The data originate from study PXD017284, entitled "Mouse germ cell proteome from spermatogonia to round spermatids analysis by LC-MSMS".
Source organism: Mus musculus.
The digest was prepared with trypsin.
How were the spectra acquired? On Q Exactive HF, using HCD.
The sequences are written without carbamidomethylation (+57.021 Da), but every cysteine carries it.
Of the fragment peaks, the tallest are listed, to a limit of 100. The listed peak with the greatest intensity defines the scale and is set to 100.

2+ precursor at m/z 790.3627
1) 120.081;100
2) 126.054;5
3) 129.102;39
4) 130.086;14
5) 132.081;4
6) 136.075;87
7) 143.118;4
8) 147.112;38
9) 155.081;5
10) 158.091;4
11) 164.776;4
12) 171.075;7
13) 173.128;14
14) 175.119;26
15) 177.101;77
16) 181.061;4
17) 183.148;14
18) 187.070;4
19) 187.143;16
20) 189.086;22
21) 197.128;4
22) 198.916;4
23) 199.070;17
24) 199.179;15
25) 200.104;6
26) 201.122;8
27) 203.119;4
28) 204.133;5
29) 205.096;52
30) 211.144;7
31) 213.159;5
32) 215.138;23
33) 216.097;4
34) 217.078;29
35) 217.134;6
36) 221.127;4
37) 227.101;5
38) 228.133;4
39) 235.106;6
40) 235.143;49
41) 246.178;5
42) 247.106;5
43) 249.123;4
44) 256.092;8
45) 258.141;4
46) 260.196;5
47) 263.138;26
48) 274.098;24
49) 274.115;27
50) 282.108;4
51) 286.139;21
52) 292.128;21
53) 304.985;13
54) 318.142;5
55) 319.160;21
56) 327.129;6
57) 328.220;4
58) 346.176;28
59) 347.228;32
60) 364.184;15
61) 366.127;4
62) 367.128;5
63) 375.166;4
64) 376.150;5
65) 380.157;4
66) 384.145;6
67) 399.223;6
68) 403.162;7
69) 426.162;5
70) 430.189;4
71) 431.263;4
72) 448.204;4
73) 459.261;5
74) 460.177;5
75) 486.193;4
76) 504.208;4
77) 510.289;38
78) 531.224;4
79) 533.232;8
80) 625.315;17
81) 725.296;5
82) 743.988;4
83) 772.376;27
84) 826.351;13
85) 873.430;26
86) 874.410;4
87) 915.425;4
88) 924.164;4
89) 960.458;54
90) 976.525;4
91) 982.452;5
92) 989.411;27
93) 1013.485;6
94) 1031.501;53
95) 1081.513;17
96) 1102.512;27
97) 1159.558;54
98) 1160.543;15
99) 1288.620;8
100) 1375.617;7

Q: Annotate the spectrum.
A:
- 147.112: y1 +K
- 260.196: y2 +L
- 347.228: y3 +S
- 510.289: y4 +Y
- 625.315: y5 +D
- 772.376: y6 +F
- 873.430: y7 +T
- 960.458: y8 +S
- 1031.501: y9 +A
- 1159.558: y11 +GA
- 1375.617: y13 +SE
- 205.096: b2 +GF
- 292.128: b3 +S
- 129.102: y1-H2O
- 130.086: y1-NH3
- 1013.485: y9-H2O
- 274.115: b3-H2O
- 403.162: b4-H2O
- 460.177: b5-H2O
- 531.224: b6-H2O
- 177.101: a2
- 171.075: int(ST-H2O)
- 173.128: int(SL-CO)
- 187.070: int(EG)
- 189.086: int(ST)
- 200.104: int(GAA)
- 201.122: int(SL)
- 221.127: int(TF-CO)
- 235.106: int(FS)
- 249.123: int(TF)
- 346.176: int(YSL-H2O)
- 364.184: int(YSL)
- 366.127: int(DYS)
- 426.162: int(FDY)
- 120.081: imm F
- 136.075: imm Y

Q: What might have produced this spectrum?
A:
  GFSEGAASTFDYSLK, probability 99%

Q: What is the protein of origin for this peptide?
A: Intermembrane lipid transfer protein VPS13C (Vps13c, Q8BX70), residues 2400 to 2414.

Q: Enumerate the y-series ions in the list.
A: y1, y2, y3, y4, y5, y6, y7, y8, y9, y11 and y13.